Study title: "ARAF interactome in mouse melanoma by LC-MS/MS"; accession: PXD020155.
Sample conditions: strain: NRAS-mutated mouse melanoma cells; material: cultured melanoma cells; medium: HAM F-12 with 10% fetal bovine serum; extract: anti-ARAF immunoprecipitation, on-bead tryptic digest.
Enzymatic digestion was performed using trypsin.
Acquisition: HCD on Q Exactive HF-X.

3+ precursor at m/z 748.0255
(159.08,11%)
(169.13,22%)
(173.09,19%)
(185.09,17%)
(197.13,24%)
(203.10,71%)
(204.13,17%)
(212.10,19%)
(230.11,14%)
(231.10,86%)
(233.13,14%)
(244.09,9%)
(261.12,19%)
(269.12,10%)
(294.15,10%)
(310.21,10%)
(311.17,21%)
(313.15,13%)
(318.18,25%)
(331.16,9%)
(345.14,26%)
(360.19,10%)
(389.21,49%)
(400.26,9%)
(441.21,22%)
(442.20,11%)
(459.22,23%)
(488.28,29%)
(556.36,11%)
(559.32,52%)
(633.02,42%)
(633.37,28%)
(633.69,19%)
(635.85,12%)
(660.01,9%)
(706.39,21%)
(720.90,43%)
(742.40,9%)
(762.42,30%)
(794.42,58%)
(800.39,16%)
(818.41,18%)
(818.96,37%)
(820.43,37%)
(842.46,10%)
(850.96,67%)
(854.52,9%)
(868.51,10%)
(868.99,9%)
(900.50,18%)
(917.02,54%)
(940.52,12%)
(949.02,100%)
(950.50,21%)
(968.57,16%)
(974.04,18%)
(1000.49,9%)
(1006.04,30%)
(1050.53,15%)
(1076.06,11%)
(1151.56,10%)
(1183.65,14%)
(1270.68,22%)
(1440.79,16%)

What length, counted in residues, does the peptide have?
Residues: 22.

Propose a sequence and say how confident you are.
TAGTQPYVGTDTTENFAVANGK
Match confidence: 0.99
Next best: n/a

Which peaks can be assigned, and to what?
173.09 -> b2; 204.13 -> y2; 212.10 -> b3-H2O; 230.11 -> b3; 313.15 -> b4-H2O; 318.18 -> y3; 331.16 -> b4; 360.19 -> int PYV; 389.21 -> y4; 441.21 -> b5-H2O; 442.20 -> b5-NH3; 459.22 -> b5; 488.28 -> y5; 559.32 -> y6; 706.39 -> y7; 800.39 -> b8-H2O; 818.41 -> b8; 820.43 -> y8; 1050.53 -> y10
Likely co-fragmented peptide: TENPVIM[Oxidation]GLSSQNGQLRGPVK, 3+, precursor 747.73. Ions: 231.10 -> b2; 345.14 -> b3; 400.26 -> y4; 556.36 -> y5; 854.52 -> y8; 1183.65 -> y11; 1270.68 -> y12; 1440.79 -> y14